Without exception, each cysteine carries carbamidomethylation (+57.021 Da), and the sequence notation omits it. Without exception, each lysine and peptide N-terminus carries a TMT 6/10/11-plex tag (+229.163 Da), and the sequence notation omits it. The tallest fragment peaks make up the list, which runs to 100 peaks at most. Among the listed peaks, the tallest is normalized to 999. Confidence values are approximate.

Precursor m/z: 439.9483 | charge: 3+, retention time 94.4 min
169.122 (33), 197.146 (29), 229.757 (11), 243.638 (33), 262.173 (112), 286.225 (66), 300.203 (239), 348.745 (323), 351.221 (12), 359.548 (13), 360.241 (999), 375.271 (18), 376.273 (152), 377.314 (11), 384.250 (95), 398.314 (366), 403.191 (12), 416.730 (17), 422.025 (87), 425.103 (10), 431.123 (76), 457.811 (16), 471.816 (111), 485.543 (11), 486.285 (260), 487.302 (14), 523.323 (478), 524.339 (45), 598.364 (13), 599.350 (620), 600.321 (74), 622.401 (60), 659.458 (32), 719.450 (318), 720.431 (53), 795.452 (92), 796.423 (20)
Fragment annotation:
376.273	y1 +K
523.323	y2 +F
262.173	y2++
622.401	y3 +V
719.450	y4 +P
360.241	y4++
486.285	b2 +QQ
599.350	b3 +L
ID: QQLPVFK
Confidence: 90%
Lower-ranked matches: QQIPVFK (5%)
Precursor mass error: +0.7 ppm | Residues the ladder does not order: Q1-Q2

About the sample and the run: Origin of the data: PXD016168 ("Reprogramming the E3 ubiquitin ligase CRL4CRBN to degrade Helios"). The sample was taken from Homo sapiens. Conditions of this sample: run type: fraction series; strain: Jurkat; material: cells; health: T-cell acute lymphoblastic leukemia cell line; time: 4 hours; tmt channels: vehicle (DMSO) x3, ALV1 1 µM, ALV2 1 µM; fraction: 1. Digestion: trypsin. Mass spectrometer Orbitrap Fusion Lumos, fragmentation CID.